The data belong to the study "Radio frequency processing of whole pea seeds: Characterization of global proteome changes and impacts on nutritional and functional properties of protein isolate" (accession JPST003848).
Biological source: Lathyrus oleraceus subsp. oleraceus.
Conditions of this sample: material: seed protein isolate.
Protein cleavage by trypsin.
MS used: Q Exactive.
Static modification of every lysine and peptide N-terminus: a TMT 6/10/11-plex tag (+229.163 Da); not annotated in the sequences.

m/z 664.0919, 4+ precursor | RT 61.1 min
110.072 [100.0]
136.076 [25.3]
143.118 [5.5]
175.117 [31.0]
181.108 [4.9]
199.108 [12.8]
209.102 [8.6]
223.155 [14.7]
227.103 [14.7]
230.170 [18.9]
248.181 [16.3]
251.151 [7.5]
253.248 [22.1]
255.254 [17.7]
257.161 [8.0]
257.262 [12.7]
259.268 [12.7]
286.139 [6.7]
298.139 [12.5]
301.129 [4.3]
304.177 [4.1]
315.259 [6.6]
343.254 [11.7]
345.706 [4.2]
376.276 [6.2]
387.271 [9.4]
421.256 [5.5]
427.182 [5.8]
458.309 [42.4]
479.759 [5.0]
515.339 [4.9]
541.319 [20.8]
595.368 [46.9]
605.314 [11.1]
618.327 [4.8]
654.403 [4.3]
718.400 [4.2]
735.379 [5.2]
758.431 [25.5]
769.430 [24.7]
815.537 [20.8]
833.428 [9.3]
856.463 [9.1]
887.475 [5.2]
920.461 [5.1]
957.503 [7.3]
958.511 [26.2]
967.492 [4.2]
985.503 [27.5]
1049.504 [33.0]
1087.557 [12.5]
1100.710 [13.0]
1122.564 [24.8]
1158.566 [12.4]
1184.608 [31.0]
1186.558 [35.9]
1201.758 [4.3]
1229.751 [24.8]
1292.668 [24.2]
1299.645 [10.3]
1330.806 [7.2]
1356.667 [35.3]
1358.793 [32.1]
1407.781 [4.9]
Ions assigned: 175.12 -> y1, 387.27 -> y3, 458.31 -> y4, 595.37 -> y5, 758.43 -> y6, 887.48 -> y7, 958.51 -> y8, 479.76 -> y8++, 1087.56 -> y9, 1184.61 -> y10, 343.25 -> b1, 605.31 -> b3, 718.40 -> b4, 833.43 -> b5, 920.46 -> b6, 1049.50 -> b7, 1186.56 -> b8, 1299.65 -> b9, 1356.67 -> b10, 735.38 -> b11++, 257.16 -> y2-NH3, 541.32 -> b3-CH4SO, 654.40 -> b4-CH4SO, 769.43 -> b5-CH4SO, 856.46 -> b6-CH4SO, 985.50 -> b7-CH4SO, 1122.56 -> b8-CH4SO, 1292.67 -> b10-CH4SO, 315.26 -> a1, 1158.57 -> a8, 181.11 -> int. HA-CO, 199.11 -> int. PE-CO, 209.10 -> int. HA, 223.16 -> int. HL-CO, 227.10 -> int. PE, 251.15 -> int. HL, 298.14 -> int. PEA, 301.13 -> int. YH, 421.26 -> int. HLGI, 427.18 -> int. PEAE, 110.07 -> imm H, 136.08 -> imm Y, 230.17 -> whole tag
Proposed sequence: LM[+15.9949]DIDSEHLGIPEAEYHAIVR
Probability: 99%
Precursor error: -1.3 ppm
Explained intensity: 77%
Source protein: Proliferating cell nuclear antigen (PCNA, O82134)
Protein's organism: Pisum sativum
Neutral mass: 2652.338 Da